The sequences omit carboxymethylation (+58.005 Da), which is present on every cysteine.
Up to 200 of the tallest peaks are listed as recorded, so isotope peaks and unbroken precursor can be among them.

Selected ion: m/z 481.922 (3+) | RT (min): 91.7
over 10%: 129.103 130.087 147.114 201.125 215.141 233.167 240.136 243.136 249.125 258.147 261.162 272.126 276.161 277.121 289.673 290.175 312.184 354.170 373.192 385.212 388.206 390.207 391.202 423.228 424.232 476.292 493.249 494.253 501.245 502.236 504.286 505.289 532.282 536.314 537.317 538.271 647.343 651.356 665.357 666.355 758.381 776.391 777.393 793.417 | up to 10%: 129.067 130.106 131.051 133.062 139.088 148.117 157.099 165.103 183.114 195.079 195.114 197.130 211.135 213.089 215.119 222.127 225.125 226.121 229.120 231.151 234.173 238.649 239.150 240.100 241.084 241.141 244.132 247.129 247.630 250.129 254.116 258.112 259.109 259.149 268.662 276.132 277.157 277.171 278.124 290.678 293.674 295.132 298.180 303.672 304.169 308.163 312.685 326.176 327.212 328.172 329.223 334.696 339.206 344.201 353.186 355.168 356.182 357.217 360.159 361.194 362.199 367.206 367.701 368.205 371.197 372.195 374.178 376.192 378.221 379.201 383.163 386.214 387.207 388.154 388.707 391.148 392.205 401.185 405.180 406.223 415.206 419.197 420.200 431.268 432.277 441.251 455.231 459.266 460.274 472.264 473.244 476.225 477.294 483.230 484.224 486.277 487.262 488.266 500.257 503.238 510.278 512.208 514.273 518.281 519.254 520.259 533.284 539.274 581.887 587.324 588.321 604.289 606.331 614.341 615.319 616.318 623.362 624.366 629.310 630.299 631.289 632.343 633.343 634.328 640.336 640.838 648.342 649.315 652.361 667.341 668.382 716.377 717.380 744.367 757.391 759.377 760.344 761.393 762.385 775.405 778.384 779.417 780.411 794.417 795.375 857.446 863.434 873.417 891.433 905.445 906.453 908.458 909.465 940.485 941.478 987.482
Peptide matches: {"FKDIFQEIFEK": "99%"}
Formula: C70H102N14O19 | Share of listed intensity explained: 60% | Backbone bonds with an ion: 8 of 10 | Observed mass: 1442.744 Da | Residues whose order the peaks leave open: F1-D3
Labelled peaks: y1-H2O (129.103); y1-NH3 (130.087); y1-H2O 13C (130.106); y1 (147.114); y1 13C (148.117); int DI-CO (201.125); int EI-CO (215.141); int EI-H2O (225.125); int DI (229.120); int IF-CO (233.167); int IF-CO 13C (234.173); int QE-H2O (240.100); int EI (243.136); b4-NH3^2 (244.132); int FE-CO (249.125); int FE-CO 13C (250.129); int QE (258.112); y2-H2O (258.147); int FE-H2O (259.109); y2-H2O 13C (259.149); int IF (261.162); y4^2 (268.662); y2 (276.161); int FE (277.121); int FE 13C (278.124); int QEI-H2O (353.186); int KDI (357.217); int QEI (371.197); b3-H2O (373.192); b3-NH3 (374.178); int DIF (376.192); y6-H2O^2 (388.206); y6-H2O^2 13C (388.707); b6^2 (390.207); b3 (391.202); b3 13C (392.205); int FQE (405.180); y3 (423.228); y3 13C (424.232); a4 (476.292); a4 13C (477.294); b4-H2O (486.277); b4-NH3 (487.262); b4-NH3 13C (488.266); b4 (504.286); b4 13C (505.289); y8-H2O^2 (518.281); int EIFE (519.254); int EIFE 13C (520.259); y4 (536.314); y4 13C (537.317); a5 (623.362); a5 13C (624.366); b5-NH3 (634.328); y10-NH3^2 (640.336); y10-NH3^2 13C (640.838); y5-H2O (647.343); y5-H2O 13C (648.342); b5 (651.356); b5 13C (652.361); y5 (665.357); y5 13C (666.355); b6-NH3 (762.385); y6-H2O (775.405); y6-NH3 (776.391); y6-NH3 13C (777.393); b6 (779.417); y6 (793.417); y6 13C (794.417); b7-NH3 (891.433); b7 (908.458); b7 13C (909.465); y7 (940.485)

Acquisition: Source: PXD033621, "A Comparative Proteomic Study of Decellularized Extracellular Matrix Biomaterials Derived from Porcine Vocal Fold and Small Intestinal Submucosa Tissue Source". Species: Sus scrofa. Recorded for this sample: material: small intestinal submucosa; treatment: decellularized (commercial). The protease here was trypsin. The measurements were made on Orbitrap Fusion.